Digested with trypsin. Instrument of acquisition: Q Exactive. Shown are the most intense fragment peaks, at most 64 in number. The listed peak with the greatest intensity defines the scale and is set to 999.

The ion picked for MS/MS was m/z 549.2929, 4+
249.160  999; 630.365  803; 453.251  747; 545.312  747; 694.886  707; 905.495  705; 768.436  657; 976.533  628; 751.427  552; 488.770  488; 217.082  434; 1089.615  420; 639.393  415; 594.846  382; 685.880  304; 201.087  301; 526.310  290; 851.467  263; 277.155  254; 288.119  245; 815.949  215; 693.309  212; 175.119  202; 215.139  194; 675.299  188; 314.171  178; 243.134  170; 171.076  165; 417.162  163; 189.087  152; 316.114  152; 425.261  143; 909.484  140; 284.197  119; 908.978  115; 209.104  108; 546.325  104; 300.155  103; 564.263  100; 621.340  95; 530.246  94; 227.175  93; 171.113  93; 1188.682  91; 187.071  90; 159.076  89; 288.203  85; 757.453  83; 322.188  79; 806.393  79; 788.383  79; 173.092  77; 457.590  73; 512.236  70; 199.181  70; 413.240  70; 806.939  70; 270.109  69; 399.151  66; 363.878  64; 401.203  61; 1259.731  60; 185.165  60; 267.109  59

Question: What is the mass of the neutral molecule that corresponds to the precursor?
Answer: (m/z − 1.00728) × 4 = 2193.142 Da.

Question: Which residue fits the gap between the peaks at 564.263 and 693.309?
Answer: The distance between the peaks is 129.046, which fits the residue mass of glutamate (E), 129.043.

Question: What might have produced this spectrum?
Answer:
#1 YLTDAELEAVLAHELTHIR: firm, 99%

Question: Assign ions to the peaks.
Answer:
int(DA-CO) 159.08
int(AV) 171.11
int(AE-CO) 173.09
y1+ 175.12
int(DA) 187.07
int(TD-CO) 189.09
int(AE) 201.09
int(AH) 209.10
int(LT) 215.14
int(TD) 217.08
int(EL) 243.13
a2+ 249.16
int(HE) 267.11
int(TDA-H2O) 270.11
b2+ 277.16
int(AVL) 284.20
int(TDA) 288.12
y2+ 288.20
int(EAV) 300.16
int(AEL) 314.17
int(DAE) 316.11
int(LAH) 322.19
y9+++ 363.88
int(LTDA) 401.20
int(LEAV) 413.24
int(TDAE) 417.16
y3+ 425.26
y7++ 453.25
y8++ 488.77
y4+ 526.31
y9++ 545.31
b5+ 564.26
y10++ 594.85
y11++ 630.37
y5+ 639.39
b6-H2O+ 675.30
y12-H2O++ 685.88
b6+ 693.31
y12++ 694.89
y13++ 751.43
y6+ 768.44
b7-H2O+ 788.38
b7+ 806.39
y14-H2O++ 806.94
y14++ 815.95
y15++ 851.47
y7+ 905.50
y16++ 908.98
y16++ isotope 909.48
y8+ 976.53
y9+ 1089.62
y10+ 1188.68
y11+ 1259.73

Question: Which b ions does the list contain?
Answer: b2, b5, b6 and b7.